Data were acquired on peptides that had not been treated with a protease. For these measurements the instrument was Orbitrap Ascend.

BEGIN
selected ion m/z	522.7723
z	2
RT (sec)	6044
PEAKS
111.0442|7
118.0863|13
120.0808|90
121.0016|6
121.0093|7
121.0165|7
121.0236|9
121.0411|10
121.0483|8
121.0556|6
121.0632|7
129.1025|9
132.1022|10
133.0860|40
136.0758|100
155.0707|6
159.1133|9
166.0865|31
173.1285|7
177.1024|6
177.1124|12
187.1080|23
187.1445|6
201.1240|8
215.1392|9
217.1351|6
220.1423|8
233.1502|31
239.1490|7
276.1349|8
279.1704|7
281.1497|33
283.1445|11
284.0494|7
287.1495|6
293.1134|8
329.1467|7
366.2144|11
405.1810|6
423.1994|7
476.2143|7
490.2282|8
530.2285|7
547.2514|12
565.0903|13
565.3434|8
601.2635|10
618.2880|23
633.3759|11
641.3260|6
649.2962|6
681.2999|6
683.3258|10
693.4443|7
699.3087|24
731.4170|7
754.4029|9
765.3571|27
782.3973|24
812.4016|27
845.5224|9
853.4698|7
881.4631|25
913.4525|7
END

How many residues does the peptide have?
Length: 9 residues.

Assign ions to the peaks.
132.1022  y1 +L
233.1502  y2 +T
423.1994  b4
699.3087  b6 +FE
812.4016  b7 +I
913.4525  b8 +T
215.1392  y2-H2O
681.2999  b6-H2O
120.0808  imm F

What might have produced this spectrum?
* EHGVFEITL: 0.98

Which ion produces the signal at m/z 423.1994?
m/z 423.1994 is due to b4, that is, the first 4 residues (EHGV), charge 1+.

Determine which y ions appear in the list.
y1 and y2.

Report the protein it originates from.
FRAS1-related extracellular matrix protein 1 (FREM1, Q5H8C1), residues 1491 to 1499.

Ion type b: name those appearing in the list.
b4, b6, b7 and b8.